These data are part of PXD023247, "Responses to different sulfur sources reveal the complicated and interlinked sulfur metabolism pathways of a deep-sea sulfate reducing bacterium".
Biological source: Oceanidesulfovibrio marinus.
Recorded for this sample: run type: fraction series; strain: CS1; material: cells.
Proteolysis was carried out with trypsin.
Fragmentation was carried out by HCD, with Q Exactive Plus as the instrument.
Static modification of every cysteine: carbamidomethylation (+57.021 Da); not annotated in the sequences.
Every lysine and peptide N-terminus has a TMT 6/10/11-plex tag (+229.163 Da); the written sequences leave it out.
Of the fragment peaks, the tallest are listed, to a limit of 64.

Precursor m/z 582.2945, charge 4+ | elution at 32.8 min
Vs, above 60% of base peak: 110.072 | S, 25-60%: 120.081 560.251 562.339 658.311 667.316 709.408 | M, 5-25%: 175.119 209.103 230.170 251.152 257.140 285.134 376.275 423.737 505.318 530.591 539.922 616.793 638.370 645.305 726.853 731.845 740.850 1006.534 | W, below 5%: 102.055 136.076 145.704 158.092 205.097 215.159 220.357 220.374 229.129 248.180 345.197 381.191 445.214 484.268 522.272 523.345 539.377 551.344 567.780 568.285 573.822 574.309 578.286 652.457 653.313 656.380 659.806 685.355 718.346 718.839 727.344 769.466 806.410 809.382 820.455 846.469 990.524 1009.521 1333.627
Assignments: 376.275 [y1 +K], 505.318 [y2 +E], 562.339 [y3 +G], 709.408 [y4 +F], 846.469 [y5 +H], 423.737 [y5++], 251.152 [b2++ +RD], 381.191 [b4++ +ME], 560.251 [b7++ +END], 616.793 [b8++ +I], 1333.627 [b9 +T], 667.316 [b9++], 740.850 [b10++ +F], 809.382 [b11++ +H], 539.922 [b11+++], 484.268 [b2-NH3], 658.311 [b9-H2O++], 731.845 [b10-H2O++], 205.097 [int(FG)], 257.140 [int(FH-CO)], 285.134 [int(FH)], 102.055 [E immonium], 110.072 [H immonium], 120.081 [F immonium], 230.170 [whole tag]
Interpretation: RDMEENDITFHFGEK (98%)
Elemental formula: C96[13C]8H158N24[15N]2O32S
Error: +1.0 ppm
Intensity explained: 78%
Neutral mass: 2325.149 Da
Stretches of unproven order: R1-D2, M3-E4, E5-D7